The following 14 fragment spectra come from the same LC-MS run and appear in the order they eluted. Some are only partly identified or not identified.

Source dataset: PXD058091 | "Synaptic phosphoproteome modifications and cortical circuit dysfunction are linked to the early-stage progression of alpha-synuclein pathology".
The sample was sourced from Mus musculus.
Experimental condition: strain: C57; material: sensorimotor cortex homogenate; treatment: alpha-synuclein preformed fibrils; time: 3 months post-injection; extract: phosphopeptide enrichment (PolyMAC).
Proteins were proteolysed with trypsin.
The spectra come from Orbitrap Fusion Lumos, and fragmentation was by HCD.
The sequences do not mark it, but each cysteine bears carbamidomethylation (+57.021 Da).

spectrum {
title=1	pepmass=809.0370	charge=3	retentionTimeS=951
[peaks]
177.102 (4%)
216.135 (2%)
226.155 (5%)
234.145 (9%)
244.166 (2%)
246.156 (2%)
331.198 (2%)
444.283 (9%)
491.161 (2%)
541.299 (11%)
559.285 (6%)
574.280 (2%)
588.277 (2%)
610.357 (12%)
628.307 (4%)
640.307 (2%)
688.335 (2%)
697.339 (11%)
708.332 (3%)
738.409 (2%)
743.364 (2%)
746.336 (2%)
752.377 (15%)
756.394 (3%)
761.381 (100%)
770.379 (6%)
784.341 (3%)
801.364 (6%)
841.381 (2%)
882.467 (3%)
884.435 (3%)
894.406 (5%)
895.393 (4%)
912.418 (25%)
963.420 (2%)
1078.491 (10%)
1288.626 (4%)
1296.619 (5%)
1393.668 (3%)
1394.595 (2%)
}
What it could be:
1. KEGDGSATTDAAPATS[Phospho]PKAEEPSK - tentative
2. KEGDGSATTDAAPAT[Phospho]SPKAEEPSK - speculative
Positional isomers that this scan does not fully resolve.
Measured neutral mass: 2424.089 Da
Explained peaks, taking the likeliest candidate: 216.135 = y2-H2O, 234.145 = y2, 331.198 = y3, 746.336 = b8

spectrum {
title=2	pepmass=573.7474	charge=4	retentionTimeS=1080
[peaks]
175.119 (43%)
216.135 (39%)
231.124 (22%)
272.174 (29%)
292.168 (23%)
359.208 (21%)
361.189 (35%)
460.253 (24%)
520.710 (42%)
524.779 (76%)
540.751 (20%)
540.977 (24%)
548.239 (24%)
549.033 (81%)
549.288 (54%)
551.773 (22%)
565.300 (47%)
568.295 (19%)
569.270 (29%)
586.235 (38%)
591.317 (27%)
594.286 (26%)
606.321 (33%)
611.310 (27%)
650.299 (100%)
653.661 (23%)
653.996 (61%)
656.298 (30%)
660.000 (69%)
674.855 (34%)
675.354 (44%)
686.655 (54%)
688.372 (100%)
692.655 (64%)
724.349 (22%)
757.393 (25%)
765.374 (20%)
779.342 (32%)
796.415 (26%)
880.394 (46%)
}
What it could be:
1. RSS[Phospho]EDKQEMLQTEGSQCAK - tentative
2. RS[Phospho]SEDKQEMLQTEGSQCAK - tentative
Positional isomers that this scan does not fully resolve.
Protein's organism: Mus musculus; Measured neutral mass: 2290.960 Da
Explained peaks, taking the likeliest candidate: 520.710 = b8++, 548.239 = b13+++, 586.235 = b9++, 650.299 = y6, 779.342 = y7, 880.394 = y8

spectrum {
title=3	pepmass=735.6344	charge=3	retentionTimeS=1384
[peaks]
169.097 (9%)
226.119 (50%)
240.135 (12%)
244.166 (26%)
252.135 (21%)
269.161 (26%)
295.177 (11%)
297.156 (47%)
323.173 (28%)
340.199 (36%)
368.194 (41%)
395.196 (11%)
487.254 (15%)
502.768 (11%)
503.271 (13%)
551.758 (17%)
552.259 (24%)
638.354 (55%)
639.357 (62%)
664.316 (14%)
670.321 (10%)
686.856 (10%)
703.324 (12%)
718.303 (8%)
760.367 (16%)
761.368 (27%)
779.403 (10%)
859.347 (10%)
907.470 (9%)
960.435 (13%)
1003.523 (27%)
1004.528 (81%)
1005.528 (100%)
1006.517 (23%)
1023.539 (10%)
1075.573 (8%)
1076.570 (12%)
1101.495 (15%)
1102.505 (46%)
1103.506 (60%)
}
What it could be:
1. SPRPQSFCHS[Phospho]SSIS[Phospho]PQDK - speculative
2. SPRPQSFCHSS[Phospho]SIS[Phospho]PQDK - speculative
3. SPRPQSFCHSSS[Phospho]IS[Phospho]PQDK - speculative
Positional isomers that this scan does not fully resolve.
Measured neutral mass: 2203.881 Da
Explained peaks, taking the likeliest candidate: 487.254 = y4, 859.347 = b15-H3PO4++, 960.435 = b8

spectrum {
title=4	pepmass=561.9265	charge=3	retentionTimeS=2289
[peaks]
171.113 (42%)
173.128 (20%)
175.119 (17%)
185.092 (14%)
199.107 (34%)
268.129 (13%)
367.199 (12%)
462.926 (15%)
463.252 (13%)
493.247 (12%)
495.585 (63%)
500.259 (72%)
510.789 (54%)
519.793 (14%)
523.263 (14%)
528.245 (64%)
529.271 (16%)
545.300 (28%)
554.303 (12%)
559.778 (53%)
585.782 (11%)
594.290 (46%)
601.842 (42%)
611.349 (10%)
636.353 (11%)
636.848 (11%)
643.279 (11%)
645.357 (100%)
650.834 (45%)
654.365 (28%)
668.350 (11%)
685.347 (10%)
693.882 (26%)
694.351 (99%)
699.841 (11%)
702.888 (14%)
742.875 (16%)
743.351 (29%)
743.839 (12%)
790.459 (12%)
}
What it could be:
1. TPSIS[Phospho]PVRVS[Phospho]PNNR - firm
Precursor mass error: +2.0 ppm; Bond coverage: 6 of 13; Protein's organism: Mus musculus; Measured neutral mass: 1682.758 Da; Order not shown by the fragments: S3-I4, P6-S10, P11-N13
Explained peaks: 171.113 = a2, 175.119 = y1, 185.092 = internal-PS, 199.107 = b2, 268.129 = b3-H2O, 500.259 = y4, 510.789 = y9-H3PO4++, 528.245 = y13+++, 529.271 = precursor-H3PO4+++, 559.778 = y9++, 594.290 = y10-H3PO4++, 643.279 = y10++, 650.834 = y11-H3PO4++, 668.350 = y6-H3PO4, 694.351 = y12-H3PO4++, 742.875 = y13-H3PO4++

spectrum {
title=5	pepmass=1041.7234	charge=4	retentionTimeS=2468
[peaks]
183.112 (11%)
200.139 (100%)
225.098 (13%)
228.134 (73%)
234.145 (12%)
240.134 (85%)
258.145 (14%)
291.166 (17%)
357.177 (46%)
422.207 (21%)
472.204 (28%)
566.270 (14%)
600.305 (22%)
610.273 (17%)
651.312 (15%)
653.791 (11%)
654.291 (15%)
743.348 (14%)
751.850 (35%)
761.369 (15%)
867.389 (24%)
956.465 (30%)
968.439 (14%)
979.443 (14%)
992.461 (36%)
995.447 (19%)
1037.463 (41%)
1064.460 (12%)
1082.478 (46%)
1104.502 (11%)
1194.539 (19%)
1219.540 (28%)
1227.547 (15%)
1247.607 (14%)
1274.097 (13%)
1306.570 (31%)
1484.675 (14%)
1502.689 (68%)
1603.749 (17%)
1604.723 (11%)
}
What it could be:
1. NIEKPTGTDPAGRDS[Phospho]PIQSCQDLTPVSHSQSETQMGSK - good
Precursor mass error: +1.7 ppm; Bond coverage: 14 of 37; Protein's organism: Mus musculus; Measured neutral mass: 4162.864 Da; Order not shown by the fragments: N1-I2, K4-D9, P10-L23, P25-V26, S31-E32, T33-Q34, S37-K38
Explained peaks: 200.139 = a2, 225.098 = internal-SH, 228.134 = b2, 234.145 = y2, 240.134 = internal-EK-H2O, 258.145 = internal-EK, 291.166 = y3, 357.177 = b3, 422.207 = y4, 472.204 = internal-PTGTD, 610.273 = y11++, 651.312 = y6, 653.791 = y12++, 654.291 = y12++ 13C, 751.850 = y14++, 761.369 = b15-H3PO4++, 867.389 = y8, 956.465 = b9, 995.447 = y9, 1037.463 = precursor-NH3++++, 1064.460 = y10-H2O, 1082.478 = y10, 1219.540 = y11, 1306.570 = y12, 1484.675 = y14-H2O, 1502.689 = y14, 1603.749 = y15

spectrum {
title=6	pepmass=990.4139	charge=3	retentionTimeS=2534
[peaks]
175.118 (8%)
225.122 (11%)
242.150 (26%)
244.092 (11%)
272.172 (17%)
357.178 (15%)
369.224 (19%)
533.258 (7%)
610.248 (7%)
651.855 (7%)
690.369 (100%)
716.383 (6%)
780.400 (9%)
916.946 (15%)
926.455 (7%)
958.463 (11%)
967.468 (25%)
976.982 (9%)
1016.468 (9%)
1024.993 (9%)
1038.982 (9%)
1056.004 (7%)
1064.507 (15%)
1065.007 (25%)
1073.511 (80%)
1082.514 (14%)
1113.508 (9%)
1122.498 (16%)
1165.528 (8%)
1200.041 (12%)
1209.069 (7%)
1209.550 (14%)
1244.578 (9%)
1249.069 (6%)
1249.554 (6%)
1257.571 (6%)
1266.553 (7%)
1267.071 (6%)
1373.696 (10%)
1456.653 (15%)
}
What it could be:
1. LQDS[Phospho]SDPDTGSEEEVSSRLS[Phospho]PPHSPR - tentative
2. LQDSS[Phospho]DPDTGSEEEVSSRLS[Phospho]PPHSPR - speculative
3. LQDS[Phospho]SDPDTGSEEEVSS[Phospho]RLSPPHSPR - speculative
4. LQDS[Phospho]SDPDTGSEEEVS[Phospho]SRLSPPHSPR - speculative
Positional isomers that this scan does not fully resolve.
Measured neutral mass: 2968.220 Da
Explained peaks, taking the likeliest candidate: 175.118 = y1, 225.122 = b2-NH3, 242.150 = b2, 244.092 = internal-QD, 272.172 = y2, 357.178 = b3, 690.369 = y6, 780.400 = y14-H3PO4++, 916.946 = y17-H3PO4++, 967.468 = y18-H3PO4++, 1016.468 = y18++, 1024.993 = y19-H3PO4++, 1073.511 = y20-H3PO4++, 1113.508 = y20-H2O++, 1122.498 = y20++

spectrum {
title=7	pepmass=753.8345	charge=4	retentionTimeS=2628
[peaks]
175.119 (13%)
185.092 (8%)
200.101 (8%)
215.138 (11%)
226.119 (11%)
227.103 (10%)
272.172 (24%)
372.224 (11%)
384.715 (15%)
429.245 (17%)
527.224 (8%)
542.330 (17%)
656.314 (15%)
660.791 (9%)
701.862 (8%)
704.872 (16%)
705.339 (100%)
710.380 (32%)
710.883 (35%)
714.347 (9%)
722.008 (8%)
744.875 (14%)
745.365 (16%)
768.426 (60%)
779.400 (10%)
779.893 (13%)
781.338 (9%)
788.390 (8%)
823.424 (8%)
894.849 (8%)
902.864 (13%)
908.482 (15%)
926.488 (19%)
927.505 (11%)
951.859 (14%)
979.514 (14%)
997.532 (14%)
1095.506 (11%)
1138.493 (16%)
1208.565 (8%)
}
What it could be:
1. SKDKWSTDQEDGS[Phospho]DQDLAGTPELGPQK - tentative
2. SKDKWS[Phospho]TDQEDGSDQDLAGTPELGPQK - speculative
3. S[Phospho]KDKWSTDQEDGSDQDLAGTPELGPQK - speculative
4. SKDKWST[Phospho]DQEDGSDQDLAGTPELGPQK - speculative
Positional isomers that this scan does not fully resolve.
Protein's organism: Mus musculus; Measured neutral mass: 3011.309 Da
Explained peaks, taking the likeliest candidate: 372.224 = y3, 384.715 = y7++, 429.245 = y4, 542.330 = y5, 660.791 = b11++, 768.426 = y7, 902.864 = b16-H3PO4++, 908.482 = y9-H2O, 926.488 = y9, 951.859 = b16++, 979.514 = y10-H2O, 997.532 = y10

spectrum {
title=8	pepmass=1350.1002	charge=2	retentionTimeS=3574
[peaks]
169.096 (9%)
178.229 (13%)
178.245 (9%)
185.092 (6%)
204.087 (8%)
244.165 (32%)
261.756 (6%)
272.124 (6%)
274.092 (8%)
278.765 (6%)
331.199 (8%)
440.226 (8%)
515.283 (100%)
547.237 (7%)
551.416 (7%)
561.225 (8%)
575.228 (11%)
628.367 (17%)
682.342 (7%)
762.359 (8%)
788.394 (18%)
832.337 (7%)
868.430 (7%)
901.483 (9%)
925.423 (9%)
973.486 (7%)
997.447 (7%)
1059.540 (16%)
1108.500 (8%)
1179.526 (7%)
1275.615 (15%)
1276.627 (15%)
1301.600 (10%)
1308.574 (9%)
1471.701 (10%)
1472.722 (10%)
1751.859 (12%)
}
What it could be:
1. DSVDSGSTTPNS[Phospho]PVSESALCIPSSPK - good
Precursor mass error: +6.6 ppm; Bond coverage: 10 of 25; Protein's organism: Mus musculus; Measured neutral mass: 2698.186 Da; Order not shown by the fragments: D1-G6, S7-T9, P10-V14, S15-E16, S17-A18, P22-S23, P25-K26
Explained peaks: 185.092 = internal-PS, 244.165 = y2, 272.124 = internal-PSS, 331.199 = y3, 515.283 = y5, 561.225 = b6, 628.367 = y6, 788.394 = y7, 832.337 = b9-H2O, 901.483 = y8, 925.423 = y17++, 1059.540 = y10, 1275.615 = y12, 1276.627 = y12 13C, 1751.859 = y17-H3PO4

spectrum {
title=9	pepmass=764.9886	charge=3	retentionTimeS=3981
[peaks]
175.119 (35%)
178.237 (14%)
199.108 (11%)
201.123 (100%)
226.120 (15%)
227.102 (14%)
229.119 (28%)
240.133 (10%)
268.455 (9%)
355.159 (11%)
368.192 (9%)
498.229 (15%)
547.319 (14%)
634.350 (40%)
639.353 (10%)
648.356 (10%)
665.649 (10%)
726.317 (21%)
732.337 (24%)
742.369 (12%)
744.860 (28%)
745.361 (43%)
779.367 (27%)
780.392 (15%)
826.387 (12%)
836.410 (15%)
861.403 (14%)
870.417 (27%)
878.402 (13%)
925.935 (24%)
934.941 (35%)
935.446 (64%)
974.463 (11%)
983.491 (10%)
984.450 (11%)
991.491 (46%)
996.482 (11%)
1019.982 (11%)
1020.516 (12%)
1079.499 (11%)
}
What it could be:
1. DLES[Phospho]LS[Phospho]PREDPEMSTALSR - good
Precursor mass error: +2.5 ppm; Bond coverage: 6 of 18; Protein's organism: Mus musculus; Measured neutral mass: 2291.944 Da; Order not shown by the fragments: D1-L2, E3-S6, P7-D10, P11-M13, T15-S18
Explained peaks: 175.119 = y1, 199.108 = internal-PE-CO, 201.123 = a2, 227.102 = internal-PE, 229.119 = b2, 498.229 = internal-PRED, 547.319 = y5, 634.350 = y6, 744.860 = y13++, 745.361 = y13++ 13C, 779.367 = y14-H3PO4++, 974.463 = y9-NH3, 991.491 = y9

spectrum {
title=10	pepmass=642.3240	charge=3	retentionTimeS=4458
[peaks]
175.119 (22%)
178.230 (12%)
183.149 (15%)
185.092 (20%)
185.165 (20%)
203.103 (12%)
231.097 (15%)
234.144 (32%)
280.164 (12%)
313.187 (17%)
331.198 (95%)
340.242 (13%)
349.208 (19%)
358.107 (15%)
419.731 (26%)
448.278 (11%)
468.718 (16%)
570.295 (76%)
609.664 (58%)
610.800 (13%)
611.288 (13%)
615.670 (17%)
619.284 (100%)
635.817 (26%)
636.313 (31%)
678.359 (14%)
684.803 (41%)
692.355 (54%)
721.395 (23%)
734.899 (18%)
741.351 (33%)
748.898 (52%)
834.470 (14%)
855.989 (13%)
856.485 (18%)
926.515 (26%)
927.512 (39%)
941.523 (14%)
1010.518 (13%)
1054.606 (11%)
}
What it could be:
1. RS[Phospho]LDRLDSVDMLLPSK - good
Precursor mass error: +0.7 ppm; Bond coverage: 6 of 15; Protein's organism: Mus musculus; Measured neutral mass: 1923.950 Da; Order not shown by the fragments: R1-D7, S8-D10, S15-K16
Explained peaks: 185.092 = internal-PS, 234.144 = y2, 313.187 = y3-H2O, 331.198 = y3, 419.731 = b7-H3PO4++, 468.718 = b7++, 570.295 = b10-H3PO4++, 609.664 = precursor-H3PO4+++, 619.284 = b10++, 635.817 = b11-H3PO4++, 636.313 = precursor-H2O+++, 684.803 = b11++, 692.355 = b12-H3PO4++, 741.351 = b12++, 748.898 = b13-H3PO4++

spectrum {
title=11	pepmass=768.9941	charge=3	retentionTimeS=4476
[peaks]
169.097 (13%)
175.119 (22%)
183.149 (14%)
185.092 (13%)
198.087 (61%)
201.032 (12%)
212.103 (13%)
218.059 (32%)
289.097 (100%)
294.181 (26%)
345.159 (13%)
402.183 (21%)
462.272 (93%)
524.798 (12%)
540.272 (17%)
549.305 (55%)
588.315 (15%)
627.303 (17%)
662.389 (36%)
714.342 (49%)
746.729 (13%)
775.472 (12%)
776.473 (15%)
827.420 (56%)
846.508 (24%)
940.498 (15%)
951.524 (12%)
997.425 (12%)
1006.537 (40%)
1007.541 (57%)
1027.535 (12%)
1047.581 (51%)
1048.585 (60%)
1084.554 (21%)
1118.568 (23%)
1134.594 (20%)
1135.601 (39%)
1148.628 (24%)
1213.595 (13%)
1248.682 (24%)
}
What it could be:
1. SS[Phospho]AGS[Phospho]LESNVEGSIISSPHMR - speculative
2. S[Phospho]SAGS[Phospho]LESNVEGSIISSPHMR - speculative
3. SS[Phospho]AGSLES[Phospho]NVEGSIISSPHMR - speculative
4. SSAGS[Phospho]LES[Phospho]NVEGSIISSPHMR - speculative
Positional isomers that this scan does not fully resolve.
Measured neutral mass: 2303.960 Da
Explained peaks, taking the likeliest candidate: 175.119 = y1, 540.272 = y4, 627.303 = y5, 714.342 = y6, 827.420 = y7, 940.498 = y8, 1027.535 = y9, 1084.554 = y10, 1213.595 = y11
Looks chimeric with: GCALQCAILSPAFK (2+, m/z 768.39): 218.059 = b2, 289.097 = b3, 294.181 = y2, 402.183 = b4, 462.272 = y4, 549.305 = y5, 662.389 = y6, 775.472 = y7, 846.508 = y8, 1006.537 = y9, 1134.594 = y10

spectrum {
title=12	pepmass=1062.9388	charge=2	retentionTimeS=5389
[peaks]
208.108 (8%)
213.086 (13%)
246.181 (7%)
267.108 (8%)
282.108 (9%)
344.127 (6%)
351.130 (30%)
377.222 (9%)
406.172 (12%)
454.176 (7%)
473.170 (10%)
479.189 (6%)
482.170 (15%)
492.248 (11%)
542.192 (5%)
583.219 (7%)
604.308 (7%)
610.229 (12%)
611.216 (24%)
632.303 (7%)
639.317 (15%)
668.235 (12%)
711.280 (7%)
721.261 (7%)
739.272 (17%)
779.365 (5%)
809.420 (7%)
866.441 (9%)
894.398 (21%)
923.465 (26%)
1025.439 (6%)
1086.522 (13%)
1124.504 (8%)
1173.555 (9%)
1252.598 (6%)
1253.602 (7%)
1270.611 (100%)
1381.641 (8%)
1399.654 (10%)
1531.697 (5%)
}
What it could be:
1. GASS[Phospho]PDMEPSYGGGLFDMVK - good
2. GAS[Phospho]SPDMEPSYGGGLFDMVK - speculative
Positional isomers that this scan does not fully resolve.
Precursor mass error: +2.3 ppm; Bond coverage: 11 of 19; Protein's organism: Mus musculus; Measured neutral mass: 2123.863 Da; Order not shown by the fragments: G1-M7, G14-L15, V19-K20
Explained peaks, taking the likeliest candidate: 213.086 = internal-PD, 246.181 = y2, 344.127 = internal-PDM, 377.222 = y3, 473.170 = internal-PDME, 492.248 = y4, 639.317 = y5, 809.420 = y7, 866.441 = y8, 923.465 = y9, 1086.522 = y10, 1173.555 = y11, 1252.598 = y12-H2O, 1253.602 = y12-H2O 13C, 1270.611 = y12, 1381.641 = y13-H2O, 1399.654 = y13

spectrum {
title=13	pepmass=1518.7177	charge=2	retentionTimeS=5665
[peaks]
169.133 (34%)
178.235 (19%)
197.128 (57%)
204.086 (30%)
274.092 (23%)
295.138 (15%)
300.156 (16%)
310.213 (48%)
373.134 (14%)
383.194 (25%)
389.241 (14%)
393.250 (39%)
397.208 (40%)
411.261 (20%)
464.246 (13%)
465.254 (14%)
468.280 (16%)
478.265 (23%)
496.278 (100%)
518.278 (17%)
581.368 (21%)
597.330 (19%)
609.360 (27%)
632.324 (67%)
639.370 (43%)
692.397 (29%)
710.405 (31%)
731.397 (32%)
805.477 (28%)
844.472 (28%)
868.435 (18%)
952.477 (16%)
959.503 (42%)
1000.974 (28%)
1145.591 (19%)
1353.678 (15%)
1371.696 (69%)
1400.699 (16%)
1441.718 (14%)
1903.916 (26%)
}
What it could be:
1. ADLPVITIDPAS[Phospho]PQS[Phospho]PESVDLVNEELK - firm
Precursor mass error: +5.9 ppm; Bond coverage: 13 of 26; Protein's organism: Mus musculus; Measured neutral mass: 3035.421 Da; Order not shown by the fragments: A1-L3, I8-S15, P16-E17, S18-V19, E25-K27
Explained peaks: 169.133 = internal-PV-CO, 197.128 = internal-PV, 300.156 = b3, 310.213 = internal-LPV, 373.134 = internal-NEE, 389.241 = y3, 397.208 = b4, 411.261 = internal-PVIT, 468.280 = a5, 478.265 = b5-H2O, 496.278 = b5, 518.278 = y4, 581.368 = a6, 609.360 = b6, 632.324 = y5, 639.370 = internal-PVITID, 692.397 = b7-H2O, 710.405 = b7, 731.397 = y6, 805.477 = b8-H2O, 844.472 = y7, 959.503 = y8, 1000.974 = y18-H3PO4++, 1145.591 = y10, 1353.678 = y12-H2O, 1371.696 = y12

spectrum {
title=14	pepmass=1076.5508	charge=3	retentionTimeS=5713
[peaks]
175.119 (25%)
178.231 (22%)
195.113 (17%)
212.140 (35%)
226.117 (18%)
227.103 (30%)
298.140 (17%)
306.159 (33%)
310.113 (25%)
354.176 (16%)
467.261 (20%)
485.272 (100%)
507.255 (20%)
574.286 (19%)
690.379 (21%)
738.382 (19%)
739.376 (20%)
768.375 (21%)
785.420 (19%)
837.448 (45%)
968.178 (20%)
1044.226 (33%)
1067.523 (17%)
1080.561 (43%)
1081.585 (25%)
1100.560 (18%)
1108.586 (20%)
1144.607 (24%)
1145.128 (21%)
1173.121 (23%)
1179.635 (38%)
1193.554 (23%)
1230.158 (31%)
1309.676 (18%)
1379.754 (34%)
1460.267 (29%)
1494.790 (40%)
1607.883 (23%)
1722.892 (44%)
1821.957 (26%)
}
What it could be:
1. KT[Phospho]PESFLGPNAALVDLDSLVSRPGPTPPGSK - fair
2. KTPES[Phospho]FLGPNAALVDLDSLVSRPGPTPPGSK - speculative
Positional isomers that this scan does not fully resolve.
Protein's organism: Mus musculus; Measured neutral mass: 3226.631 Da
Explained peaks, taking the likeliest candidate: 195.113 = internal-PP, 212.140 = b2-H3PO4, 227.103 = internal-PE, 310.113 = b2, 354.176 = internal-PNAA, 467.261 = y5-H2O, 485.272 = y5, 574.286 = internal-PESFL, 690.379 = y14++, 739.376 = y15-NH3++, 785.420 = b7-H3PO4, 837.448 = y9, 1080.561 = y11, 1144.607 = y23++, 1173.121 = y24++, 1179.635 = y12, 1379.754 = y14, 1494.790 = y15, 1607.883 = y16, 1722.892 = y17, 1821.957 = y18